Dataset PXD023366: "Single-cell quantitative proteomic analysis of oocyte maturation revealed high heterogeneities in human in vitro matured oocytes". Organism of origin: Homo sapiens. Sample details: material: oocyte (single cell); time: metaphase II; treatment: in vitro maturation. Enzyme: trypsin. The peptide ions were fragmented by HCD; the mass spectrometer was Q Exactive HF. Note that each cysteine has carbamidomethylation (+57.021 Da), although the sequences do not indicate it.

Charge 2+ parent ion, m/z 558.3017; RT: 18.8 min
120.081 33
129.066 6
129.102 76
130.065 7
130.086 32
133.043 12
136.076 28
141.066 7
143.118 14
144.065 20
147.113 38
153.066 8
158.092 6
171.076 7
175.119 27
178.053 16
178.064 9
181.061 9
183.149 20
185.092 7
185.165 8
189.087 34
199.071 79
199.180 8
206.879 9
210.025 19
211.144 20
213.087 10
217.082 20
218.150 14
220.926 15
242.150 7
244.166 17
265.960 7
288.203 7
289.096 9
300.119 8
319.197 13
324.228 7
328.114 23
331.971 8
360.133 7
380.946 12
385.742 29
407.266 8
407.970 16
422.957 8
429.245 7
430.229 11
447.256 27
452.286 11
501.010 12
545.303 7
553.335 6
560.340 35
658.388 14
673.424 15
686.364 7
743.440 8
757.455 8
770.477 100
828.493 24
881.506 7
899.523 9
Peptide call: DTEPLIQTAK (99%)
Formula: C48H82N12O18 | Monoisotopic mass: 1114.5870 Da | Precursor mass error: +1.7 ppm | Organism: Homo sapiens
Peak annotations: {"147.113": "y1", "218.150": "y2", "319.197": "y3", "447.256": "y4", "560.340": "y5", "673.424": "y6", "770.477": "y7", "385.742": "y7^2+", "899.523": "y8", "217.082": "b2", "129.102": "y1-18", "130.086": "y1-17", "429.245": "y4-18", "430.229": "y4-17", "881.506": "y8-18", "199.071": "b2-18", "328.114": "b3-18", "189.087": "a2", "183.149": "internal PL-28", "211.144": "internal PL", "242.150": "internal IQ", "324.228": "internal PLI", "452.286": "internal PLIQ", "553.335": "internal PLIQT"}